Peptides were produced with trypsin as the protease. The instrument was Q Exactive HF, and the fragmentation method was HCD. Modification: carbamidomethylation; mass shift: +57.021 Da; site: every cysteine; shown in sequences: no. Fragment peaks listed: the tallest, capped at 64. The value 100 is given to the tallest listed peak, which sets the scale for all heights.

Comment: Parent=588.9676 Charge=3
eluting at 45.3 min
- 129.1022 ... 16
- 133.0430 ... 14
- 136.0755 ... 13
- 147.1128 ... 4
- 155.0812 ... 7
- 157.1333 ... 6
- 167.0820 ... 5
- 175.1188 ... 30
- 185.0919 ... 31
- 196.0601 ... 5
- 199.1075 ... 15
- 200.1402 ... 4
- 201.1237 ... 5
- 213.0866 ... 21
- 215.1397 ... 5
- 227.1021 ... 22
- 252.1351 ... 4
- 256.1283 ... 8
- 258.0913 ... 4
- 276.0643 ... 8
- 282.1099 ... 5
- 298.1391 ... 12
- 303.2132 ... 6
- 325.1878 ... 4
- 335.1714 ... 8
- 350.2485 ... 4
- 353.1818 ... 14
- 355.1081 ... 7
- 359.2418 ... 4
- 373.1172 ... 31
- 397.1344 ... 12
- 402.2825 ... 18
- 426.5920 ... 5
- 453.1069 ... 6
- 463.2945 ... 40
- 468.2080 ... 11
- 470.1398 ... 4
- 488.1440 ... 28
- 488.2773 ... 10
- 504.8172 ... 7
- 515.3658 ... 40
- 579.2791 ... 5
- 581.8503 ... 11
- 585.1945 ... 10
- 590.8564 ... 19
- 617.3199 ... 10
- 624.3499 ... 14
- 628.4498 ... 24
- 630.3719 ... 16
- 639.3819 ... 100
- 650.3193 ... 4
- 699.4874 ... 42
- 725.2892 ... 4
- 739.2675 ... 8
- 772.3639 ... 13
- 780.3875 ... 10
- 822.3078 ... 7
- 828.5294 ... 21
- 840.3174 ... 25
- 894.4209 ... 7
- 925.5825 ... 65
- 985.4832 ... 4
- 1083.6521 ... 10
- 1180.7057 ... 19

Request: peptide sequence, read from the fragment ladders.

The precursor ion at m/z 588.9676 carries charge 3+, so its neutral mass is 1763.881 Da.

y ladder, read from the C-terminal end, beginning with water plus a proton (19.018):
y1 175.1188: +156.1010 = R
y2 303.2132: +128.0944 = K
y3 402.2825: +99.0693 = V
y4 515.3658: +113.0833 = L/I
y5 628.4498: +113.0840 = L/I
y6 699.4874: +71.0376 = A
y7 828.5294: +129.0420 = E
y8 925.5825: +97.0531 = P
y10 1083.6521: +158.0696 = tentatively A + S, or G + T, order unknown
y11 1180.7057: +97.0536 = P
Subtracting the last y ion from MH+: 584.18 = an unresolved gap

b series, read from the N-terminus, beginning at a proton (1.007):
b2 213.0866: +212.0793 = tentatively D + P, order unknown
b3 373.1172: +160.0306 = C(+57.02)
b4 488.1440: +115.0268 = D
b5 585.1945: +97.0505 = P
b7 739.2675: +154.0730 = tentatively G + P, order unknown
b8 840.3174: +101.0499 = T

From b 739.2675, y 1083.6521 and the neutral mass: 57.02 = G

Sequence with mass gaps: (212.0793 Da)CDPPGTPEALLVKR. Each L may be isoleucine.

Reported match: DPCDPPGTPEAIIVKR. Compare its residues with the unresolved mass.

DP weighs 212.080, for the gap of 212.0793.
Its calculated mass is 1763.888 Da, and the precursor gives 1763.881.

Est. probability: 98%
Labelled peaks: {"y1+": 175.1188, "y2+": 303.2132, "y3+": 402.2825, "y4+": 515.3658, "y5+": 628.4498, "y6+": 699.4874, "y6++": 350.2485, "y7+": 828.5294, "y8+": 925.5825, "y8++": 463.2945, "y10+": 1083.6521, "y11+": 1180.7057, "y11++": 590.8564, "y12++": 639.3819, "b2+": 213.0866, "b3+": 373.1172, "b4+": 488.1440, "b5+": 585.1945, "b7+": 739.2675, "b8+": 840.3174, "y9-H2O++": 504.8172, "y11-H2O++": 581.8503, "y12-H2O++": 630.3719, "b3-H2O+": 355.1081, "b8-H2O+": 822.3078, "a2+": 185.0919, "int. PG": 155.0812, "int. TP": 199.1075, "int. PE": 227.1021, "int. PPG": 252.1351, "int. PGT": 256.1283, "int. PC": 258.0913, "int. CD": 276.0643, "int. PEA": 298.1391, "int. PPGT": 353.1818, "int. PPGTPE": 579.2791, "imm. C(cam)": 133.0430}